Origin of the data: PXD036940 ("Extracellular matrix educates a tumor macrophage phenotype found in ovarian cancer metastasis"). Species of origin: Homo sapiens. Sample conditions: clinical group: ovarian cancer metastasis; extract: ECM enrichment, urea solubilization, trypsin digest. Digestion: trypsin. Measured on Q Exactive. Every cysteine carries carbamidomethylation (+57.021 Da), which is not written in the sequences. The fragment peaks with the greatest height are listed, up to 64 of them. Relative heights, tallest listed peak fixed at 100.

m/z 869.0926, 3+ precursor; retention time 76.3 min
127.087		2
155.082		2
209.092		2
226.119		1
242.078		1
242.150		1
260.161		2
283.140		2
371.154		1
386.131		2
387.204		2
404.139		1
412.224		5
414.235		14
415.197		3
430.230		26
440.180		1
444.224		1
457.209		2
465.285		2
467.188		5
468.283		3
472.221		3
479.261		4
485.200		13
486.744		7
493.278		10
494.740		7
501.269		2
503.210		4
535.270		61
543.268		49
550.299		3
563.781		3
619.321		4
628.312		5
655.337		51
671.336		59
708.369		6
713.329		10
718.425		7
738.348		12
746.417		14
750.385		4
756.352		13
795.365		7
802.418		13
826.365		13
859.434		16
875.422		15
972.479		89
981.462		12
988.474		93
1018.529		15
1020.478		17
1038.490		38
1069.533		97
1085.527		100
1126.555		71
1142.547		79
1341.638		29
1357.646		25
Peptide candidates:
  GSDGSVGPVGPAGP(ox)IGSAGPP(ox)GFPGAP(ox)GP(ox)K (45%)
  GSDGSVGPVGPAGPIGSAGPP(ox)GFP(ox)GAP(ox)GP(ox)K (10%)
  GSDGSVGPVGPAGPIGSAGP(ox)P(ox)GFPGAP(ox)GP(ox)K (10%)
  anything else (35%)
Localization is not certain.
Observed mass: 2604.256 Da
Ions assigned (top candidate): 1069.533 = y11; 972.479 = y10; 1126.555 = y12; 535.270 = y11^2; 655.337 = y7; 1038.490 = b13; 1341.638 = y15; 430.230 = y4; 1020.478 = b13-H2O; 859.434 = y9; 756.352 = b9; 485.200 = b6-H2O; 802.418 = y8; 981.462 = b12; 738.348 = b9-H2O; 486.744 = y10^2; 795.365 = b10-H2O; 479.261 = internal-PVGPAG; 503.210 = b6; 563.781 = y12^2; 472.221 = internal-P(ox)GFPG; 415.197 = internal-PP(ox)GF; 386.131 = b5-H2O; 155.082 = internal-GP; 501.269 = y5; 260.161 = y2; 283.140 = internal-GPAG; 127.087 = internal-GP-CO; 242.150 = y2-H2O; 226.119 = internal-GPA; 242.078 = b3-H2O; 404.139 = b5